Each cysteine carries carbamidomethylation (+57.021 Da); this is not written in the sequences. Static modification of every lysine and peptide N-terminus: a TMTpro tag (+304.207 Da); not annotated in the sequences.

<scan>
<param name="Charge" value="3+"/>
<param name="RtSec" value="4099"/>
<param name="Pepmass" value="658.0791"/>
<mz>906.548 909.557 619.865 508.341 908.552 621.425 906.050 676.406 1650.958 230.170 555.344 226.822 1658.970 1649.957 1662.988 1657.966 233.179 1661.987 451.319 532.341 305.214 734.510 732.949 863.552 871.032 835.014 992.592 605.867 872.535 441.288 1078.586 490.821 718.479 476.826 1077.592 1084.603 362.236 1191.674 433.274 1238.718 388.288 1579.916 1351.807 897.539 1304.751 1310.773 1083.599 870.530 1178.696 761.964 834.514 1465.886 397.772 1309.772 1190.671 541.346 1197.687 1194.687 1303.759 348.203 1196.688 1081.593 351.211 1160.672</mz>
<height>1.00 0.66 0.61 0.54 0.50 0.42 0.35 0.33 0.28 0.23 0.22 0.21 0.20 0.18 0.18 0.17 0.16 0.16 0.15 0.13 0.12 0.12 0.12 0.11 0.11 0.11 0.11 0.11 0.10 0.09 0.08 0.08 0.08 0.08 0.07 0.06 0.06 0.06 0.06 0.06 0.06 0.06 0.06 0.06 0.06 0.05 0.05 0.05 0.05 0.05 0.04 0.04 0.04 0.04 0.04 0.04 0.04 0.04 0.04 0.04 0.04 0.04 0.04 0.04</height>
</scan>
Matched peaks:
y1	451.319
y2	508.341
y3	621.425
y4	734.510
y5	863.552
y6	992.592
y8	1178.696
b1	362.236
b2++	397.772
b3++	441.288
b4++	490.821
b5++	555.344
b6	1238.718
b6++	619.865
b7	1351.807
b7++	676.406
b8++	732.949
whole tag	305.214
Candidate: GKSVEEILGK, 99%
Mods: only the fixed ones; Molecular formula: C70[13C]21H157N15[15N]6O25; Monoisotopic mass: 1971.2186 Da; Error: -1.6 ppm; Explained intensity: 34%; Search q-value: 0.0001; Residues the ladder does not order: none

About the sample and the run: Protein cleavage by trypsin. What were the spectra measured on? Orbitrap Fusion Lumos.